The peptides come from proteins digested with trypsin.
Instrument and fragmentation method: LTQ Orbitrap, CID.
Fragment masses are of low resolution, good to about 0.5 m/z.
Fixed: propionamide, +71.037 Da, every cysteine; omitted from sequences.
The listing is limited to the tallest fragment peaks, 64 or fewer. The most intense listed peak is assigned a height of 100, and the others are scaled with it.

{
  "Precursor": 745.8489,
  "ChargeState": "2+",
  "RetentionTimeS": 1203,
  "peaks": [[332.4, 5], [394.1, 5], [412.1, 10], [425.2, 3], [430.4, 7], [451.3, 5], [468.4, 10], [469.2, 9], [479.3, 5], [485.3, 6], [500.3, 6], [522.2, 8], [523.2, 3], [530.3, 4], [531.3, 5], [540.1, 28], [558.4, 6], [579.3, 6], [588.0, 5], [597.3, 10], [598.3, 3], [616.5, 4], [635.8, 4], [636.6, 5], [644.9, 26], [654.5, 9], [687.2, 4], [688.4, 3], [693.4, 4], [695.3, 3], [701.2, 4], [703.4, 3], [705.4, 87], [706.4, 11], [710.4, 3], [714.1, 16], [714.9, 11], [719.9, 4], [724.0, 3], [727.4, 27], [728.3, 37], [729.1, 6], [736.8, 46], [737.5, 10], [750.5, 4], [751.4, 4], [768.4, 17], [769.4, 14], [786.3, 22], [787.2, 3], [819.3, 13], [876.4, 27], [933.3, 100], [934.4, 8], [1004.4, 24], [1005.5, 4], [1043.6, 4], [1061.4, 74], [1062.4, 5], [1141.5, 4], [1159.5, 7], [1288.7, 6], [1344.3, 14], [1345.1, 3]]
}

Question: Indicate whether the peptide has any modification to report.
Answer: Yes, as follows: oxidation on M13.

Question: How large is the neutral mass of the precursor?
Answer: Computed: 1489.683 Da. Method: (m/z − 1.00728) × 2.

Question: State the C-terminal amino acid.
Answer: Lysine, K.

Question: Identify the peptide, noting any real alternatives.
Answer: TTGGLGAGGNPEM[+15.9949]GQK (prob. 99%)

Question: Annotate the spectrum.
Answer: 705.4 = y(6) | 819.3 = y(7) | 876.4 = y(8) | 933.3 = y(9) | 1004.4 = y(10) | 1061.4 = y(11) | 531.3 = y(11)++ | 1288.7 = y(14) | 644.9 = y(14)++ | 695.3 = y(15)++ | 558.4 = b(7) | 786.3 = b(10) | 1159.5 = b(13) | 687.2 = y(6)-H2O | 412.1 = b(5)-H2O | 540.1 = b(7)-H2O | 597.3 = b(8)-H2O | 768.4 = b(10)-H2O | 1141.5 = b(13)-H2O | 530.3 = a(7) | 736.8 = parent-H2O++ | 598.3 = b(8)-H2O M+1 | 706.4 = y(6) M+1 | 787.2 = b(10) M+1 | 934.4 = y(9) M+1 | 1005.5 = y(10) M+1 | 1062.4 = y(11) M+1

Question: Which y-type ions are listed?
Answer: y6, y7, y8, y9, y10, y11, y14 and y15.

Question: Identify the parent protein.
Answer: Cell division protein FtsZ (ftsZ, A0A2A5T9U2), residues 65 to 80.

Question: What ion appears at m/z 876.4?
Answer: m/z 876.4 is labelled y(8), which refers to the last 8 residues (GNPEMGQK), charge 1+.